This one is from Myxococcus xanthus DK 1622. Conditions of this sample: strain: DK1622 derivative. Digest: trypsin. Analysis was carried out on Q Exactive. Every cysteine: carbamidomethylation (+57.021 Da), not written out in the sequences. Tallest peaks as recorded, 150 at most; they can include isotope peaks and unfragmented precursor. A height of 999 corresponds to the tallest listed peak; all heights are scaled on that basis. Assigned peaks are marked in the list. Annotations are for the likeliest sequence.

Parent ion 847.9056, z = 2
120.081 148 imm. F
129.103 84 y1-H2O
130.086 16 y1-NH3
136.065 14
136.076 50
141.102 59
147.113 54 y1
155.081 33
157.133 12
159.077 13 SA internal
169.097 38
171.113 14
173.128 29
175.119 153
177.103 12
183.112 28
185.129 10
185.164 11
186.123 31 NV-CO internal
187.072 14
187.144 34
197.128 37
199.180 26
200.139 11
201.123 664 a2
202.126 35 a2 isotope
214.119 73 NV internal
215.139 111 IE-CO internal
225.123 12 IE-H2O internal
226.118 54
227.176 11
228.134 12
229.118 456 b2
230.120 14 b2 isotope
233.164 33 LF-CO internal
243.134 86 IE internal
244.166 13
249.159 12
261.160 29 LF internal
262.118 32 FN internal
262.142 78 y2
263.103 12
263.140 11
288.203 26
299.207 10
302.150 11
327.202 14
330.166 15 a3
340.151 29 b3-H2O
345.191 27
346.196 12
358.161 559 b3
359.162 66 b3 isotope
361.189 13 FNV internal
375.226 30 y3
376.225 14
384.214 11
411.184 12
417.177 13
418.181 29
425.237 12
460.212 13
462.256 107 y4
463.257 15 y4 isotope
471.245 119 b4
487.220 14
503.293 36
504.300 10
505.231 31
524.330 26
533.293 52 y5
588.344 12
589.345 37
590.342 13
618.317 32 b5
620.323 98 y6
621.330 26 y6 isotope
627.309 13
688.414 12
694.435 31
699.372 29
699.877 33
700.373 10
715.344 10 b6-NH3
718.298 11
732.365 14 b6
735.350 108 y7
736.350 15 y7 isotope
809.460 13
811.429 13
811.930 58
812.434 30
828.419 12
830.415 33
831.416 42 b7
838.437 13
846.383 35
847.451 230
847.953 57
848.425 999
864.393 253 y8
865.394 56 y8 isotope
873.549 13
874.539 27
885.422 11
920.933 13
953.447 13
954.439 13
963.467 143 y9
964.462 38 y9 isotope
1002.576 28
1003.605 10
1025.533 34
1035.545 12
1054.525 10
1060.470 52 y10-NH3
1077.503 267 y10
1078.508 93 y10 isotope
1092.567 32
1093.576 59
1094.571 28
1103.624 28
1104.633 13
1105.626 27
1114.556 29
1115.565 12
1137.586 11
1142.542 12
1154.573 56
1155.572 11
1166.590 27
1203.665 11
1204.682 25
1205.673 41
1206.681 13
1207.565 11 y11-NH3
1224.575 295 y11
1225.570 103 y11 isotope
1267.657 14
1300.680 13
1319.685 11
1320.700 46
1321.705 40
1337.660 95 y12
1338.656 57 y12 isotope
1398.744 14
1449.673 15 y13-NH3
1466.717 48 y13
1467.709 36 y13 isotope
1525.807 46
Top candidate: DIELFNVEDSASLDK [90%]
Mods: none | Matched intensity: 58% | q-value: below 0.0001 | Precursor neutral mass: 1693.797 Da | Residues the ladder does not order: D1-I2